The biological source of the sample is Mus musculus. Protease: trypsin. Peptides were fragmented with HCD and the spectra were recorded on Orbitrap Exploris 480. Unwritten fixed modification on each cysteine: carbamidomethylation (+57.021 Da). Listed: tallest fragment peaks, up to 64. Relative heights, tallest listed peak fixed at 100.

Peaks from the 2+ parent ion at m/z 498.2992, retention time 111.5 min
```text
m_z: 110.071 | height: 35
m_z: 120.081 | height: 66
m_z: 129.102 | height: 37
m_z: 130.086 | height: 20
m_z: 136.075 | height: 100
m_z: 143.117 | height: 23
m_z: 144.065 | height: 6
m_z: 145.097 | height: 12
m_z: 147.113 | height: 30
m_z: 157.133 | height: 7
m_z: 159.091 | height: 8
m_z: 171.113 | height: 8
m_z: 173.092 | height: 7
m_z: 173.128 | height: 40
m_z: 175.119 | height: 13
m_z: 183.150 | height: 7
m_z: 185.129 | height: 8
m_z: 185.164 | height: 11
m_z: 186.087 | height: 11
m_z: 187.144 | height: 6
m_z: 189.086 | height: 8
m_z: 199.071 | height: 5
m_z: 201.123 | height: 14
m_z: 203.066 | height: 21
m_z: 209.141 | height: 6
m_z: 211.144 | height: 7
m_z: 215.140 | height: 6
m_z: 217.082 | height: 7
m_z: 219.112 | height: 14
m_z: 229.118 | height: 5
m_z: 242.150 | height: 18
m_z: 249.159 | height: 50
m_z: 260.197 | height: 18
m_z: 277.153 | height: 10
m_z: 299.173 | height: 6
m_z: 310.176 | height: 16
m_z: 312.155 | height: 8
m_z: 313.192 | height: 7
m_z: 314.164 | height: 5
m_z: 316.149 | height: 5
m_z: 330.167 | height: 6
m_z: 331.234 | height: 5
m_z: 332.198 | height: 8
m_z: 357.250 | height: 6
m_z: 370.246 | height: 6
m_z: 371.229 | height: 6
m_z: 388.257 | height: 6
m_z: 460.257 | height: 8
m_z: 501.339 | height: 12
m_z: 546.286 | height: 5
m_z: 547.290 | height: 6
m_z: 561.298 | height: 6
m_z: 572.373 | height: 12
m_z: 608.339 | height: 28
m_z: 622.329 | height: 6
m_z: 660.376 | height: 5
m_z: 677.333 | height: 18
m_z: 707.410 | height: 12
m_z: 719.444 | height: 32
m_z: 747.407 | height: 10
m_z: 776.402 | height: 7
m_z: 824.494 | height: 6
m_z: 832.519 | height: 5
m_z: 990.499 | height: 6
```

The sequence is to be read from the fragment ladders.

The neutral mass calculated from the precursor m/z 498.2992 and charge 2+ is 994.584 Da.

y ions: C-terminus first, starting mass water plus a proton (19.018):
y1 147.113: +128.095 = K
y2 260.197: +113.084 = L/I
y3 388.257: +128.060 = Q
y4 501.339: +113.082 = L/I
y5 572.373: +71.034 = A
y6 719.444: +147.071 = F
y7 832.519: +113.075 = L/I
What is left from the last y ion to MH+: 163.07 = Y

b series, N-terminal end first, starting from the mass of a proton (1.007):
b2 277.153: +276.146 = tentatively L/I + Y, order unknown
b ion 608.339: +331.186 = an unassigned stretch
The whole peptide (MH+ - H2O) lies 369.24 above the last b ion, matching an unassigned stretch

The peptide assignment is YLFALQLK, for which the calculated mass is 994.585 Da. The ladders do not distinguish L from I.

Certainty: 99%
What each peak is:
mz,ion
120.08,imm. F
129.10,y1-H2O
130.09,y1-NH3
136.08,imm. Y
147.11,y1
157.13,internal-AL-CO
185.13,internal-AL
219.11,internal-FA
242.15,internal-LQ
249.16,a2
260.20,y2
277.15,b2
332.20,internal-LFA
370.25,y3-H2O
371.23,y3-NH3
388.26,y3
460.26,internal-FALQ
501.34,y4
572.37,y5
608.34,b5
719.44,y6
832.52,y7